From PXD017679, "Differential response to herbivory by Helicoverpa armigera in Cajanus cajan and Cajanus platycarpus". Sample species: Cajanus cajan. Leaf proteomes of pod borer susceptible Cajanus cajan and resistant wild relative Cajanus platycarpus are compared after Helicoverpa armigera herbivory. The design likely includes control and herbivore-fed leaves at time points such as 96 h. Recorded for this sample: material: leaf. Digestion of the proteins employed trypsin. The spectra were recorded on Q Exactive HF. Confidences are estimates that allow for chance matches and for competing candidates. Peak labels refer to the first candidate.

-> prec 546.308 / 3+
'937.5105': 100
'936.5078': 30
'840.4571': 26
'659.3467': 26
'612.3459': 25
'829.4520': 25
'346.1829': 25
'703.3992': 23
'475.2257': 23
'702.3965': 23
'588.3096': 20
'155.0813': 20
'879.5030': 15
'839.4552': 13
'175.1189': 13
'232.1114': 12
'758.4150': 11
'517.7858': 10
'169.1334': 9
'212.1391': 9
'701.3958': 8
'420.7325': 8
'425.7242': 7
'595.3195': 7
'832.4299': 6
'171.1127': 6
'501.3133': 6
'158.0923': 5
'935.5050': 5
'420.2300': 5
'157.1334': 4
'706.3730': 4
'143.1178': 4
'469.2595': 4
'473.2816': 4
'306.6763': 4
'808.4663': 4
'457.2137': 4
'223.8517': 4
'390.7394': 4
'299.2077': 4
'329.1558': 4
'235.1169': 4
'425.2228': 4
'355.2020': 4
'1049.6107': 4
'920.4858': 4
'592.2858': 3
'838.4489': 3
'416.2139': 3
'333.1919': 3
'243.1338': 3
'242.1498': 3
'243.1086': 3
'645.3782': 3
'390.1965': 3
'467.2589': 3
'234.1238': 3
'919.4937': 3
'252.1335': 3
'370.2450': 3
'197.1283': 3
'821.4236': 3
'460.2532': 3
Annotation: 175.1189: y1; 346.1829: y4; 475.2257: y5; 588.3096: y6; 659.3467: y7; 758.4150: y8; 829.4520: y9; 299.2077: b3; 370.2450: b4; 612.3459: b6; 306.6763: b6++; 355.2020: b7++; 808.4663: b8; 879.5030: b9; 1049.6107: b11; 703.3992: b15++; 158.0923: y1-NH3; 329.1558: y4-NH3; 457.2137: y5-H2O; 467.2589: b5-NH3; 595.3195: b6-NH3; 242.1498: internal AVA
Peptide candidates:
1. KAVANQPVAVAIEGGGR | 0.99
Mods: none | Chemical formula: C70H121N23O22 | Theoretical neutral mass: 1635.9057 Da | Cleavages seen: 12 of 16 | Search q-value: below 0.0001 | From protein: Cysteine proteinase RD21a (KK1_030013, A0A151S0H6) | Location: 256-272